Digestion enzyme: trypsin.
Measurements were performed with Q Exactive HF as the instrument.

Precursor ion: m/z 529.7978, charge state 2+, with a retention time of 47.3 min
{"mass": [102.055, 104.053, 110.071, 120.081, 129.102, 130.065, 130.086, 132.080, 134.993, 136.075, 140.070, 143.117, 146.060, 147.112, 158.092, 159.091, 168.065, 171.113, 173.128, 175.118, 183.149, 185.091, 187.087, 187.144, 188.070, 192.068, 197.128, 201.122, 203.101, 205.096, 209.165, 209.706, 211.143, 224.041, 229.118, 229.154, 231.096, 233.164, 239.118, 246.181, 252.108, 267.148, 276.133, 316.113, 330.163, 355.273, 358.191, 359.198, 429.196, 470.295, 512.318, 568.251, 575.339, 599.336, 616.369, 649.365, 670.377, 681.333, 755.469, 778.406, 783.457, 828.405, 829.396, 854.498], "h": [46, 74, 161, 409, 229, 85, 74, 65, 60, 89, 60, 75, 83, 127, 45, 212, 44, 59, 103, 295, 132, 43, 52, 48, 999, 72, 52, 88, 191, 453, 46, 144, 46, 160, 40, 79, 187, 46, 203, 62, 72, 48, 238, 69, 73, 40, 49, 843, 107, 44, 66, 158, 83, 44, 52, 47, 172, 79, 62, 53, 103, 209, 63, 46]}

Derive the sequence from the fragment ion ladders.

Precursor m/z 529.7978, charge 2+, neutral mass 1057.581 Da.

b series, reading in from the N-terminus, initial value a proton (1.007):
b(n) 355.273: +354.266 = residues left unassigned
b(n) 470.295: +115.022 = D
b(n) 599.336: +129.041 = E
b(n) 670.377: +71.041 = A
b(n) 783.457: +113.080 = L/I
b(n) 854.498: +71.041 = A
The gap from the last b ion to the whole peptide (MH+, less water) is 186.08, which corresponds to W

Combined: [354.266 Da]DEALAW. These steps give only the mass of each gap. Read L as L or I.

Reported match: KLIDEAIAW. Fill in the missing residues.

KLI accounts for the 354.266 gap (calc. 354.263).
Its calculated mass is 1057.581 Da, and the precursor gives 1057.581.

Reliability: 0.99
Assignments: 205.096 is y1+, 276.133 is y2+, 355.273 is b3+, 470.295 is b4+, 599.336 is b5+, 670.377 is b6+, 783.457 is b7+, 854.498 is b8+, 187.087 is y1-H2O+, 102.055 is immonium E, 159.091 is immonium W